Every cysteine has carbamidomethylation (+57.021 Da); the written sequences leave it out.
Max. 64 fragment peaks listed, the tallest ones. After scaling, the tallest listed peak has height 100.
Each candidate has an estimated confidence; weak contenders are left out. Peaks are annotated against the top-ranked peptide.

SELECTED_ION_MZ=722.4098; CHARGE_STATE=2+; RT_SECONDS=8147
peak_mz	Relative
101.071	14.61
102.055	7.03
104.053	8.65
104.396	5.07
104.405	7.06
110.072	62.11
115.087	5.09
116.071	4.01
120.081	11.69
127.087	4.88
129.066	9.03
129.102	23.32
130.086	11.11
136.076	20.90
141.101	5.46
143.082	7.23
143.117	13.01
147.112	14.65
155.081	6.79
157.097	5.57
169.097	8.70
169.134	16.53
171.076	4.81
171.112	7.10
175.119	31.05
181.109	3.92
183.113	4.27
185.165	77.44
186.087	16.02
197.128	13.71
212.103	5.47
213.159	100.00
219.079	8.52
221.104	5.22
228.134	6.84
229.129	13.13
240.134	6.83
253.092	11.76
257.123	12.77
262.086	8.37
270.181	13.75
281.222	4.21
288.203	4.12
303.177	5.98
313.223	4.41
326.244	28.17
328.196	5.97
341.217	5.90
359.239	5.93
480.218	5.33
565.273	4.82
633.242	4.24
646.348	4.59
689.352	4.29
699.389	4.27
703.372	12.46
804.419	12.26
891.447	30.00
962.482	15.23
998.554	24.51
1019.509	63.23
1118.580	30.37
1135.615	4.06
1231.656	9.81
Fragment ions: {"internal GA-CO": 101.071, "imm(E)": 102.055, "internal GA": 129.066, "internal VG-CO": 129.102, "internal VG": 157.097, "y1": 175.119, "a2": 185.165, "b2": 213.159, "internal VGA": 228.134, "internal IVG": 270.181, "y2": 288.203, "b3": 326.244, "internal IVGA": 341.217, "y3": 359.239, "y6": 646.348, "y7": 703.372, "y8": 804.419, "y9": 891.447, "y10": 962.482, "y11": 1019.509, "y12": 1118.580, "y13": 1231.656}
Possible peptides:
1) LVIVGASTGGTEAIR (confidence 99%)
Calculated monoisotopic mass: 1442.8093 Da; Bond coverage: 11 of 14; Protein match: Protein-glutamate methylesterase/protein-glutamine glutaminase (cheB, Q7WJE7); Taxon: Bordetella bronchiseptica; Neutral mass: 1442.805 Da; Order not shown by the fragments: L1-V2, G10-E12

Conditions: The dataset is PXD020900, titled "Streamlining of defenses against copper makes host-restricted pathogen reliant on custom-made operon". The biological material was derived from Bordetella bronchiseptica. The sample: material: cells; medium: Stainer-Scholte medium. Digestion of the proteins employed trypsin. The peptides were measured on Q Exactive.